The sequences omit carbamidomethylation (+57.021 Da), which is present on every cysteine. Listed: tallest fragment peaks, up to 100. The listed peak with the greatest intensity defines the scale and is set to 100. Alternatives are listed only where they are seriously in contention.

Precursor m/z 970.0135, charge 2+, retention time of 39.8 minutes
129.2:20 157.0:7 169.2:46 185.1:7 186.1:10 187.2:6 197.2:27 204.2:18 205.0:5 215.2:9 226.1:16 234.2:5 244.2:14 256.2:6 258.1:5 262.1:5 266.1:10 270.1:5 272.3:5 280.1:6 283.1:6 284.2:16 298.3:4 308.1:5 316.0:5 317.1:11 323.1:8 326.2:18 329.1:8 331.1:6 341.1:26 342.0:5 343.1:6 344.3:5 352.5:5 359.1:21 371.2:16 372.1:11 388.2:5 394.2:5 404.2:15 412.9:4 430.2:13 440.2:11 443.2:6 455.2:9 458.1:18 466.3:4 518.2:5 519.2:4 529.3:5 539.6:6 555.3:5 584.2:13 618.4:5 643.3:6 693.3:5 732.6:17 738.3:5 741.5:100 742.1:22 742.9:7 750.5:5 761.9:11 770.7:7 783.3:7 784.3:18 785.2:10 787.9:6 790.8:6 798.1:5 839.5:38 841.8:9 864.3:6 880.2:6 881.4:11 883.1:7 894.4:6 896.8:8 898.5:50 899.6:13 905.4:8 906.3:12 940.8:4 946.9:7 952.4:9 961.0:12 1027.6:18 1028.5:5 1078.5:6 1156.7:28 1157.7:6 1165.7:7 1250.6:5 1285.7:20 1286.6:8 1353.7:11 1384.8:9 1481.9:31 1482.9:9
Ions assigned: 204.2 y(2) +GK, 317.1 y(3) +L, 404.2 y(4) +S, 898.5 y(9), 1027.6 y(10) +E, 1156.7 y(11) +E, 1285.7 y(12) +E, 643.3 y(12) 2+, 1384.8 y(13) +V, 1481.9 y(14) +P, 741.5 y(14) 2+, 839.5 y(16) 2+ +PV, 883.1 y(17) 2+ +S, 262.1 b(3) +SSS, 359.1 b(4) +P, 458.1 b(5) +V, 555.3 b(6) +P, 186.1 y(2)-H2O, 157.0 b(2)-H2O, 244.2 b(3)-H2O, 341.1 b(4)-H2O, 440.2 b(5)-H2O, 894.4 b(9)-H2O, 234.2 a(3), 331.1 a(4), 430.2 a(5), 961.0 precursor-H2O 2+, 899.6 y(9) iso1, 1028.5 y(10) iso1, 1157.7 y(11) iso1, 1286.6 y(12) iso1, 1482.9 y(14) iso1
Sequences that fit: {"SSSPVPVEEEPGRIASLGK": "99%"}
PTMs: none; Elemental formula: C83H139N23O30; Calculated mass: 1938.0058 Da; Mass error: +3.4 ppm; Cleavages seen: 12 of 18; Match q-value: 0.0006; Order taken from the database: P11-A15, G18-K19

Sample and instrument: Species sampled: Sus scrofa domesticus. Sample details: strain: Duroc; material: seminal plasma extracellular vesicles; method: nano-LC C18, Orbitrap Fusion Lumos, positive mode, data-dependent acquisition. Protein cleavage by trypsin. Fragmentation type: HCD. Fragment masses are of low resolution, good to about 0.5 m/z.